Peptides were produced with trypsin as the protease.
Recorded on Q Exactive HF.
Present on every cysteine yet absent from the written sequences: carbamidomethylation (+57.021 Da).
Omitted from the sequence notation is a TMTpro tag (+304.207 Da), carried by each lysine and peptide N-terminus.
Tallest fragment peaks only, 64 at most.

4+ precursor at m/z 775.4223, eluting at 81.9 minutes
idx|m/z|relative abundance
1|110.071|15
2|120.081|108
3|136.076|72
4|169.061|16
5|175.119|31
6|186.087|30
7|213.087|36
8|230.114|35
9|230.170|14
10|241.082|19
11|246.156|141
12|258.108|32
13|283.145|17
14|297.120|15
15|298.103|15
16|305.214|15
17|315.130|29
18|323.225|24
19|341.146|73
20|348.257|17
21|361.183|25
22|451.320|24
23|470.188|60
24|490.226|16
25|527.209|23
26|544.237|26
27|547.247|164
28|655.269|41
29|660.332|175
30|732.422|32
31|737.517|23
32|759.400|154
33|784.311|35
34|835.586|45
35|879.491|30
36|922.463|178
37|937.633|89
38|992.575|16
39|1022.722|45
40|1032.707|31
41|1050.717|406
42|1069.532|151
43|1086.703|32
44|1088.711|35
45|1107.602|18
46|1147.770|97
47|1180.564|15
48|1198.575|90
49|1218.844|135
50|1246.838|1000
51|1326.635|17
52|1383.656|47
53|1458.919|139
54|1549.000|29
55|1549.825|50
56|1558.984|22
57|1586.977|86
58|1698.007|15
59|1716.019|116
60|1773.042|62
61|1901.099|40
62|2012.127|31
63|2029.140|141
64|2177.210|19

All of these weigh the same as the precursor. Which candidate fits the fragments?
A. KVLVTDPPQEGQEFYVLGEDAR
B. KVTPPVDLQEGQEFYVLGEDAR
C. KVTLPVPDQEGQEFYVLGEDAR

Best fit: C
Matching b and y ions: 19 for A, 20 for B and 23 for C.

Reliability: confident, 99%
Peak labels: 1246.838 b6 | 1050.717 b4 | 922.463 y8 | 660.332 y6 | 547.247 y5 | 759.400 y7 | 1069.532 y9 | 246.156 y2 | 1458.919 b8 | 1218.844 a6 | 1716.019 b10 | 120.081 immonium F | 1147.770 b5 | 1198.575 y10 | 937.633 b3 | 1586.977 b9 | 341.146 PDQ internal | 136.076 immonium Y | 1773.042 b11 | 470.188 PDQE internal | 1383.656 y12 | 1022.722 a4 | 655.269 PDQEGQ internal | 1901.099 b12 | 213.087 PD internal | 230.114 QE-CO internal | 258.108 QE internal | 1032.707 b4-H2O | 2012.127 b13-H2O | 175.119 y1 | 186.087 GQ internal | 315.130 QEG internal | 361.183 y3 | 527.209 PDQEG internal | 737.517 b1 | 1558.984 a9 | 2177.210 b14 | 1326.635 y11 | 490.226 y4 | 1180.564 y10-H2O | 1698.007 b10-H2O | 305.214 tag ion | 297.120 QEG-H2O internal